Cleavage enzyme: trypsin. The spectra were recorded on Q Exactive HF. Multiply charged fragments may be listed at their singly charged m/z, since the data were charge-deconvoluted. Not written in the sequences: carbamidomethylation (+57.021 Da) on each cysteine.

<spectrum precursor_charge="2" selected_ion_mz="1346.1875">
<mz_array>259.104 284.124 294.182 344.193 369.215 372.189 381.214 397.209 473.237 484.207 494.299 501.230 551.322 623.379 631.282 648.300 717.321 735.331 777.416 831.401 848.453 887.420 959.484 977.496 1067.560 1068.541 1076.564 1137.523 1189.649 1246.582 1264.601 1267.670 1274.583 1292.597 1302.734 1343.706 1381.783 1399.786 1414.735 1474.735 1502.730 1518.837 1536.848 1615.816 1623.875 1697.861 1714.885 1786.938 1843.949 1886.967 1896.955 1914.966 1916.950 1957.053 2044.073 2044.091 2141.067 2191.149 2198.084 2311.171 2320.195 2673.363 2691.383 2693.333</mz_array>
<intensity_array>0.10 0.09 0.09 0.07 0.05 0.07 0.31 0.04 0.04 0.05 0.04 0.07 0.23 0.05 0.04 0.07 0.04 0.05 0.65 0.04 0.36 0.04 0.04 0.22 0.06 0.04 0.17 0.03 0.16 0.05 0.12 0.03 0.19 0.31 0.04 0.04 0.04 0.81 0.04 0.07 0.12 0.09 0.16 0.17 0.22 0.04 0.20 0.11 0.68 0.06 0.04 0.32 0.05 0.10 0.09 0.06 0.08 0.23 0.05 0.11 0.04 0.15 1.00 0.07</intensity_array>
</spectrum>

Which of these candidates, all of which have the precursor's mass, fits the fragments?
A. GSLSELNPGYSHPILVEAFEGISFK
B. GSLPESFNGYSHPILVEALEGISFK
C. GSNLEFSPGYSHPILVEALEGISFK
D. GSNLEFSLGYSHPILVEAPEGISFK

GSNLEFSLGYSHPILVEAPEGISFK, candidate D. Per candidate, the matched b and y ions number 7 for A, 7 for B, 16 for C and 31 for D.

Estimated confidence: confident, 99%
Ion assignments: b3+ = 259.10 | int(PEG) = 284.12 | y2+ = 294.18 | a4+ = 344.19 | b4+ = 372.19 | y3+ = 381.21 | int(VEAP) = 397.21 | a5+ = 473.24 | b5-NH3+ = 484.21 | y4+ = 494.30 | b5+ = 501.23 | y5+ = 551.32 | int(PILVEA) = 623.38 | b6+ = 648.30 | b7-H2O+ = 717.32 | b7+ = 735.33 | y7+ = 777.42 | y8+ = 848.45 | b9-H2O+ = 887.42 | y9-H2O+ = 959.48 | y9+ = 977.50 | y10+ = 1076.56 | b11-H2O+ = 1137.52 | y11+ = 1189.65 | a12+ = 1264.60 | b12-H2O+ = 1274.58 | b12+ = 1292.60 | y12+ = 1302.73 | y13-H2O+ = 1381.78 | y13+ = 1399.79 | a14+ = 1474.74 | b14+ = 1502.73 | y14-H2O+ = 1518.84 | y14+ = 1536.85 | b15+ = 1615.82 | y15+ = 1623.88 | b16-NH3+ = 1697.86 | b16+ = 1714.89 | y16+ = 1786.94 | a18+ = 1886.97 | b18-H2O+ = 1896.96 | b18+ = 1914.97 | y18+ = 1957.05 | y19+ = 2044.07 | b20+ = 2141.07 | y20+ = 2191.15 | b21+ = 2198.08 | b22+ = 2311.17 | y21+ = 2320.20 | prec+ = 2691.38